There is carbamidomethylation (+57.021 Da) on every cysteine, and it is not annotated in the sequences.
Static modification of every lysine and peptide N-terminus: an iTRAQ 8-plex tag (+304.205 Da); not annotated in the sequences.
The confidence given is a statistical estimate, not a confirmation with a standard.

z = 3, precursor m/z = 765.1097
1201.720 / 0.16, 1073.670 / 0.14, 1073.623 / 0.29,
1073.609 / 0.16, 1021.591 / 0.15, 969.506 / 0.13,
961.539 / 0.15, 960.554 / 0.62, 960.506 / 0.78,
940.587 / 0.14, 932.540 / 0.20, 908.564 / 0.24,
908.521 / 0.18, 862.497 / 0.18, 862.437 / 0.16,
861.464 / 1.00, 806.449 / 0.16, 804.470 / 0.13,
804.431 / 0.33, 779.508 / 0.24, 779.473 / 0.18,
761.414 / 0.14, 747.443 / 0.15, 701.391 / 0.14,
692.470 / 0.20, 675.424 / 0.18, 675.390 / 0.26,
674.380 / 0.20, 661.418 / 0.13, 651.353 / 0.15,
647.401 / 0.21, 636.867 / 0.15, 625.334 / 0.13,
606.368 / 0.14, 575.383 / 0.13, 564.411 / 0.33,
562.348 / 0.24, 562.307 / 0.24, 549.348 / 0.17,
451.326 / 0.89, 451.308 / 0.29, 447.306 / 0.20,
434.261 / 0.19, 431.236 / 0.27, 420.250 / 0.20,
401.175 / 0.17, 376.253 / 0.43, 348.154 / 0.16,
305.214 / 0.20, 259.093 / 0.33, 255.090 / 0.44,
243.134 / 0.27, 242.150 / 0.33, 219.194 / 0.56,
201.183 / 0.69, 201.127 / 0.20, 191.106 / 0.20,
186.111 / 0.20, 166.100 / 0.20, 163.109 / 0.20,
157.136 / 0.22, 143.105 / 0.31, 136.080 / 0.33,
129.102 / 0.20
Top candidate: AADLEGVIQAIESQLK - 0.99
PTMs: only the fixed ones | Formula: C87[13C]14H173N25[15N]2O32 | Theoretical neutral mass: 2292.3150 Da | Precursor mass error: -3.4 ppm | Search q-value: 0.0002 | Residues whose order the peaks leave open: A2-D3, V7-I8, Q9-I11
Peak annotations: 451.326 y1 | 564.411 y2 | 692.470 y3 | 779.508 y4 | 908.521 y5 | 376.253 b1 | 562.307 b3 | 675.390 b4 | 804.431 b5 | 861.464 b6 | 1073.609 b8 | 675.424 y3-NH3 | 647.401 a4 | 305.214 cleaved tag

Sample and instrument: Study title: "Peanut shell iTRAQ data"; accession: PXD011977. The sample was taken from Arachis hypogaea. Sample details: run type: fraction series; material: shell; extract: high-pH reversed-phase peptide fraction; itraq channels: mixed treatment conditions. Digest: trypsin. Source instrument: TripleTOF 5600.